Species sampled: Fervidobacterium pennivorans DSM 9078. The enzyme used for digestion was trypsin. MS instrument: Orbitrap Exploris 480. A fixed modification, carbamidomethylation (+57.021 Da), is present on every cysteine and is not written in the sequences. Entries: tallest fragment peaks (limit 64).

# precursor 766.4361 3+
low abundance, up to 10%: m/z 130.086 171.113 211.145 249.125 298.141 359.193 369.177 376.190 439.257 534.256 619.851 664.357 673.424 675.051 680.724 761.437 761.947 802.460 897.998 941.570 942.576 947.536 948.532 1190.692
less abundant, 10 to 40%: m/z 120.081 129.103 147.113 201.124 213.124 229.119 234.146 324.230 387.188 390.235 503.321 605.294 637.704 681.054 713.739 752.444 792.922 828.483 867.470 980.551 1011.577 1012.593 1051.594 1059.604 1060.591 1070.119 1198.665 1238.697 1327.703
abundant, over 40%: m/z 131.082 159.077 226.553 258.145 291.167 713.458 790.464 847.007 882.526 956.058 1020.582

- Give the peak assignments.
  120.08 is Imm-F, 129.10 is y1-H2O, 130.09 is y1-NH3, 131.08 is a2, 147.11 is y1, 159.08 is b2, 171.11 is internal-AV, 201.12 is internal-VE-CO, 211.15 is internal-PI, 229.12 is internal-VE, 234.15 is y2, 258.15 is b3, 291.17 is y3, 298.14 is internal-PEA, 324.23 is internal-PIL, 359.19 is a4, 369.18 is b4-H2O, 376.19 is internal-VEF, 387.19 is b4, 390.24 is y4, 439.26 is internal-IDPI, 503.32 is y5, 534.26 is b5, 605.29 is b6, 619.85 is y12^2, 680.72 is y19^3, 681.05 is y19^3 iso1, 713.46 is y7, 761.95 is y14^2, 790.46 is y15^2, 792.92 is b15^2, 828.48 is y8, 847.01 is y16^2, 882.53 is y17^2, 898.00 is b17^2, 941.57 is y9, 942.58 is y9 iso1, 956.06 is y18^2, 1011.58 is y19-H2O^2, 1020.58 is y19^2, 1059.60 is b10, 1070.12 is y20^2, 1238.70 is y12

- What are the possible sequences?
  SAVEFAIGRKPEAIDPILVGSK
How sure: 99%